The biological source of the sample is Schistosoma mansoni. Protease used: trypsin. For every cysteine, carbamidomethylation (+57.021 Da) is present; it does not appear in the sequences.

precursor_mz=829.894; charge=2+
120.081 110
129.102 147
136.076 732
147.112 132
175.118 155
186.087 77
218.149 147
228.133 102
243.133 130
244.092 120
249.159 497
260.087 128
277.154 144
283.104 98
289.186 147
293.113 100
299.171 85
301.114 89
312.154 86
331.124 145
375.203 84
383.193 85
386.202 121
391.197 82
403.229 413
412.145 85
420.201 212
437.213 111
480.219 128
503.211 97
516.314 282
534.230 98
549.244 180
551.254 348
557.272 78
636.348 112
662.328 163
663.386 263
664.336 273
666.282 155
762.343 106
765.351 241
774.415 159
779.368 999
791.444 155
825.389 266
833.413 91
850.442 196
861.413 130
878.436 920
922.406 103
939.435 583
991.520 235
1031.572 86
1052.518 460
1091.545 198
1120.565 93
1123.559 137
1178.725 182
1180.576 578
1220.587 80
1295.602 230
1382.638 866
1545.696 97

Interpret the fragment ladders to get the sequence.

The neutral mass calculated from the precursor m/z 829.894 and charge 2+ is 1657.773 Da.

The y series goes from the C-terminus, and its starting value is water plus a proton (19.018):
y1 175.118: +156.100 = R
y3 420.201: +245.083 = a gap that may be M + N (this step gives no order)
y4 549.244: +129.043 = E
y5 662.328: +113.084 = L/I
y6 825.389: +163.061 = Y
y7 939.435: +114.046 = N
y8 1052.518: +113.083 = L/I
y9 1123.559: +71.041 = A
y10 1180.576: +57.017 = G
y11 1295.602: +115.026 = D
y12 1382.638: +87.036 = S
y13 1545.696: +163.058 = Y
What remains between the final y ion and the whole peptide (MH+)? 113.08 = L/I

What the steps support is LYSDGALNYLE[gap 245.083]R; they leave the rest open. Leu and Ile weigh the same, so both are written L.

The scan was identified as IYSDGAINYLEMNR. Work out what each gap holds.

245.083 = MN (calculated 245.083)
Total: 1657.777 Da calculated, 1657.773 Da from the precursor.

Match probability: 99%
Peak annotations:
1382.64: y12
136.08: imm Y
939.44: y7
1180.58: y10
249.16: a2
1052.52: y8
825.39: y6
1295.60: y11
420.20: y3
549.24: y4
662.33: y5
175.12: y1
331.12: internal SDGA
277.15: b2
1123.56: y9
260.09: internal SDG
244.09: internal DGA
922.41: y7-NH3
1545.70: y13
299.17: internal AIN
391.20: internal INY